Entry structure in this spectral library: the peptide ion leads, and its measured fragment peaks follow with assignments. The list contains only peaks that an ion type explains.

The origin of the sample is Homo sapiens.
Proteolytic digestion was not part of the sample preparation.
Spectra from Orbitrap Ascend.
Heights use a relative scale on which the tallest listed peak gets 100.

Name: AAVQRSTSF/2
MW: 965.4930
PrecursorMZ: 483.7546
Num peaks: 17
115.087 16 a2
120.081 27 immonium F
143.082 8 b2
166.087 28 y1
242.151 6 b3
253.119 26 y2
526.312 5 b5
597.298 31 y5
686.395 6 a7
707.348 7 y6-H2O
708.339 9 y6-NH3
714.390 28 b7
725.359 80 y6
773.431 5 a8
801.423 31 b8
824.427 100 y7
895.466 10 y8
Match probability: 99%